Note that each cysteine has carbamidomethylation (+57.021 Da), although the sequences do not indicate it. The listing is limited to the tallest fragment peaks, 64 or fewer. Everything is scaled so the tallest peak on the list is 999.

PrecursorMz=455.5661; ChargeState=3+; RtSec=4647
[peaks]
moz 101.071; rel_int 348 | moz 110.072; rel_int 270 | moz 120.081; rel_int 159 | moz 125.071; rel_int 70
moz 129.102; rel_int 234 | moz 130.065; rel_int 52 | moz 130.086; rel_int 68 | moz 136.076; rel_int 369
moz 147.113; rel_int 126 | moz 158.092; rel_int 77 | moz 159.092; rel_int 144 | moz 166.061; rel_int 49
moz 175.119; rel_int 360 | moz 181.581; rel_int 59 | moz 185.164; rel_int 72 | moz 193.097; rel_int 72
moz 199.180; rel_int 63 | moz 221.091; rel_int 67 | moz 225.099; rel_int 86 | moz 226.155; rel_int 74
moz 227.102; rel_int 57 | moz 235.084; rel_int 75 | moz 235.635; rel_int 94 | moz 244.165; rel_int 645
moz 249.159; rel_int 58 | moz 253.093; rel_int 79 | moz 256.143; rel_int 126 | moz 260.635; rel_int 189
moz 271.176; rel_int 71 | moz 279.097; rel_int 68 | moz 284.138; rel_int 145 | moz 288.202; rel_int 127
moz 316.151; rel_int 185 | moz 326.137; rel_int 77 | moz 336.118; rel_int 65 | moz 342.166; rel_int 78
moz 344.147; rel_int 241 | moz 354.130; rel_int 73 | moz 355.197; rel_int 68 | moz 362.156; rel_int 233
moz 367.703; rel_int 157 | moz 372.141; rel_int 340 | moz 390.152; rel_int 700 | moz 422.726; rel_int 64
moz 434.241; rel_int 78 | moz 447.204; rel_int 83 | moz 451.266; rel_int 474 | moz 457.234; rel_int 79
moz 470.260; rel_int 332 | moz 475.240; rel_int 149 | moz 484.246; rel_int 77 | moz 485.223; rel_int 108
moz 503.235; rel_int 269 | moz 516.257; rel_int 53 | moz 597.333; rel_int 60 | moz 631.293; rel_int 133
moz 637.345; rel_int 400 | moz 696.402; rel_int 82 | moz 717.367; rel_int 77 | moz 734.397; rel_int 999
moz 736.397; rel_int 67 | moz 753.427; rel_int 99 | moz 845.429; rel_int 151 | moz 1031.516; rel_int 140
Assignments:
- Imm-Q, 101.071
- Imm-H, 110.072
- Imm-Y, 136.076
- y1-NH3+, 158.092
- Imm-W, 159.092
- b1+, 166.061
- y1+, 175.119
- a2+, 225.099
- b2-H2O+, 235.084
- b2+, 253.093
- internal-PW-CO, 256.143
- y2-NH3+, 271.176
- internal-PW, 284.138
- y2+, 288.202
- b5++, 316.151
- a3+, 362.156
- y5++, 367.703
- b3-H2O+, 372.141
- b3+, 390.152
- y3-NH3+, 434.241
- internal-PWY, 447.204
- y3+, 451.266
- a4+, 475.240
- b4-H2O+, 485.223
- b4+, 503.235
- b5+, 631.293
- y4+, 637.345
- y5-NH3+, 717.367
- y5+, 734.397
- y6-NH3+, 845.429
Candidate peptides:
* (fo)-HSHIQPWYLR	favoured
* HS(fo)HIQPWYLR	outside chance
Localization is not certain.
From protein: Prostaglandin E synthase 2 (Ptges2, Q8BWM0)
Residues: 355-364
Taxon: Mus musculus
Measured neutral mass: 1363.676 Da

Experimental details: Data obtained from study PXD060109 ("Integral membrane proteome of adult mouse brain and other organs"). This one is from Mus musculus. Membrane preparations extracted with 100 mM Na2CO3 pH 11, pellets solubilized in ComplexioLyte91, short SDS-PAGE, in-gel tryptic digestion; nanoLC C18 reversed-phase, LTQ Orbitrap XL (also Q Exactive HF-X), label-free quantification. The sample: genotype: wild type; material: heart; extract: integral membrane fraction (carbonate-extracted); time: adult. Proteins were digested with trypsin.